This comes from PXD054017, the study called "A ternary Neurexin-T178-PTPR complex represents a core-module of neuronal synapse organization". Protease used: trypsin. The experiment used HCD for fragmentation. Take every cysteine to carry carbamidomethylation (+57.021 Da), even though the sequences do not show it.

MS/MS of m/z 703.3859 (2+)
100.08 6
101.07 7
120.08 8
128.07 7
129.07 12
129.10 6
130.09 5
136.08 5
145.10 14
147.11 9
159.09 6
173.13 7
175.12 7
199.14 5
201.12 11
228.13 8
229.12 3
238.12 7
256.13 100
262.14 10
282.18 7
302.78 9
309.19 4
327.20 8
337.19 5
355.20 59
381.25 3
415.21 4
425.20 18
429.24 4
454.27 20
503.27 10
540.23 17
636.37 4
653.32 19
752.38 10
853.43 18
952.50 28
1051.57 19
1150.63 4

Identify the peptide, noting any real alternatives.
[+27.9949]-VQVVVTVLDYDK
Confidence in the match: 0.90

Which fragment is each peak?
[(147.11, "y1"), (262.14, "y2"), (425.20, "y3"), (540.23, "y4"), (653.32, "y5"), (752.38, "y6"), (853.43, "y7"), (952.50, "y8"), (1051.57, "y9"), (1150.63, "y10"), (128.07, "b1"), (256.13, "b2"), (355.20, "b3"), (454.27, "b4"), (129.10, "y1-H2O"), (130.09, "y1-NH3"), (238.12, "b2-H2O"), (337.19, "b3-H2O"), (636.37, "b6-H2O"), (100.08, "a1"), (228.13, "a2"), (327.20, "a3"), (173.13, "internal VT-CO"), (199.14, "internal VV"), (201.12, "internal VT"), (229.12, "internal LD"), (429.24, "internal TVLD"), (101.07, "Q immonium"), (136.08, "Y immonium")]